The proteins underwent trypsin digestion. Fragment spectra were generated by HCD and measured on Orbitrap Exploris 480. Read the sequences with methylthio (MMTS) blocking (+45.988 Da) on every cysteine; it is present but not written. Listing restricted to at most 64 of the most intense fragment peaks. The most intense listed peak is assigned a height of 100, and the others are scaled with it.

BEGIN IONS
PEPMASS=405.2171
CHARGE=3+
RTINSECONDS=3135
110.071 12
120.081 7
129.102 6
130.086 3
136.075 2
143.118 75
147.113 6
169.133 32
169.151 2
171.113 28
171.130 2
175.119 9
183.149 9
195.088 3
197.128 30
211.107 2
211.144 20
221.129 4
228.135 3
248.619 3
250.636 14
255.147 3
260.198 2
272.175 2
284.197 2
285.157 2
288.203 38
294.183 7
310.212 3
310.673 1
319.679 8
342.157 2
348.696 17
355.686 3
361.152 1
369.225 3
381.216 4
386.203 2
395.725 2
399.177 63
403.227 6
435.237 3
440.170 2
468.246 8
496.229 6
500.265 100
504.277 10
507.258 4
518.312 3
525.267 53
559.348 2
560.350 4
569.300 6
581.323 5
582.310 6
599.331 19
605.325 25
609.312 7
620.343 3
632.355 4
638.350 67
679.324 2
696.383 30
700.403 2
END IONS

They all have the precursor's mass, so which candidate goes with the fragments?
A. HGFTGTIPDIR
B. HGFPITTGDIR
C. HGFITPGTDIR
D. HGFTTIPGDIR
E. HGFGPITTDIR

Answer: E
The counts of b and y ions that match are 5 for A, 5 for B, 7 for C, 5 for D and 12 for E.

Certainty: 99%
Peaks accounted for:
  110.071 H immonium
  120.081 F immonium
  175.119 y1+
  195.088 b2+
  248.619 b5++
  288.203 y2+
  342.157 b3+
  355.686 b7++
  386.203 y3-NH3+
  399.177 b4+
  403.227 y3+
  496.229 b5+
  504.277 y4+
  581.323 a6+
  605.325 y5+
  609.312 b6+
  700.403 y6-H2O+
Probably mixed in: IPVPMPR (2+), giving b2+ 211.144, b3+ 310.212, y4+ 500.265, y5+ 599.331, y6+ 696.383